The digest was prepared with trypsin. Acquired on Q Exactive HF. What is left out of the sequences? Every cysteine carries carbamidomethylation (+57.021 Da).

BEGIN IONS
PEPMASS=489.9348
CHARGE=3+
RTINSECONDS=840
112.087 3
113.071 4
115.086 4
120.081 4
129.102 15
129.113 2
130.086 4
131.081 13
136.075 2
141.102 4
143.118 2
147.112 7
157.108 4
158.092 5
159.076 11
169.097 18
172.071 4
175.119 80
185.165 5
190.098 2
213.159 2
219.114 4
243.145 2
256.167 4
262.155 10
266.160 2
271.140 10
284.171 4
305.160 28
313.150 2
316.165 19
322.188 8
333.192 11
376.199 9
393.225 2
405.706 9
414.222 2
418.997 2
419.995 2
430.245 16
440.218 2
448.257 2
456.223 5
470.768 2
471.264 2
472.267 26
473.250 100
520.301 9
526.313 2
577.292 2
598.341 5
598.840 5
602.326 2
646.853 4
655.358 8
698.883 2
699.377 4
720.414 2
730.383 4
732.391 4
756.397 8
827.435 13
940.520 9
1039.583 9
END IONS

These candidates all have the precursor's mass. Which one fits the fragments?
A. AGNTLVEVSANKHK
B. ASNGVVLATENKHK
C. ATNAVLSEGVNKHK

ASNGVVLATENKHK, choice B.

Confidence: near certain, 99%
Assigned peaks: 129.102 is y1-18, 130.086 is y1-17, 131.081 is a2, 147.112 is y1, 159.076 is b2, 256.167 is internal-GVV, 266.160 is y2-18, 271.140 is internal-NGV, 284.171 is y2, 405.706 is y7-17^2, 414.222 is y7^2, 470.768 is y8^2, 520.301 is y9^2, 526.313 is y4, 598.341 is y11^2, 598.840 is y11^2+i, 646.853 is y12-17^2, 655.358 is y5, 698.883 is y13^2, 756.397 is y6, 827.435 is y7, 940.520 is y8, 1039.583 is y9